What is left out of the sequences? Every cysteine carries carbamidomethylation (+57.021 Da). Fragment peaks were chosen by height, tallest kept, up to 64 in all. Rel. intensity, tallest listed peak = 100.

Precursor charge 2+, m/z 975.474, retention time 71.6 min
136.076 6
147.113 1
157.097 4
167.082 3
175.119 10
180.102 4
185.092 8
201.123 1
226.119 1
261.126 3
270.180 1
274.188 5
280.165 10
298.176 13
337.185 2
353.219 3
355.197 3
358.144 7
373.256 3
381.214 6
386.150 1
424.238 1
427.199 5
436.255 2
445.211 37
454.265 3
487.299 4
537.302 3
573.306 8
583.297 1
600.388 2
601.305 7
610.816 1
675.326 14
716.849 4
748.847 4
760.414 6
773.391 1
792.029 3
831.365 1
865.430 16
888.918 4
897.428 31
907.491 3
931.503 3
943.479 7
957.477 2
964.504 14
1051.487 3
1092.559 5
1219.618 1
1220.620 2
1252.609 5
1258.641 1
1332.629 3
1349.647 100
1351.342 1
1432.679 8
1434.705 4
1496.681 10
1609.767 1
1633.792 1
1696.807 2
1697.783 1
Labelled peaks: y1 +R at 175.119, y2 +V at 274.188, y3 +V at 373.256, y4 +N at 487.299, y5 +L at 600.388, y6 +C at 760.414, y7 +F at 907.491, y8 +G at 964.504, y9 +Q at 1092.559, y11 +PC at 1349.647, y11++ at 675.326, y12 +M[Oxidation] at 1496.681, y12++ at 748.847, y13 +L at 1609.767, y14 +S at 1696.807, y15++ +P at 897.428, b2 +GV at 157.097, b5 +PSL at 454.265, b6 +M[Oxidation] at 601.305, y11-NH3 at 1332.629, y12-CH4SO at 1432.679, y12-CH4SO++ at 716.849, y15-CH4SO++ at 865.430, y15-NH3++ at 888.918, b5-H2O at 436.255, b6-CH4SO at 537.302, b6-H2O at 583.297, a6 at 573.306, p-CH4SO++ at 943.479, int(PS-H2O) at 167.082, int(PS) at 185.092, int(SL) at 201.123, int(LM[Oxidation]) at 261.126, int(PSL-H2O) at 280.165, int(PSL) at 298.176, int(PCQ) at 386.150, int(PSLM[Oxidation]) at 445.211
Interpretation: GVPSLM[Oxidation]PCQGFCLNVVR
Estimated confidence: very high
PTMs: oxidation on M6
Formula: C83H136N24O24S3
Theoretical neutral mass: 1948.9321 Da
Cleavages seen: 14 of 16
Protein's organism: Homo sapiens

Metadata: The study covers Homo sapiens and Mus musculus. Recorded for this sample: strain: hiPSC-derived induced neurons; material: induced neurons; time: 3 weeks; extract: postsynaptic density fraction. The proteins had been digested by trypsin. Which instrument and fragmentation? Q Exactive and HCD.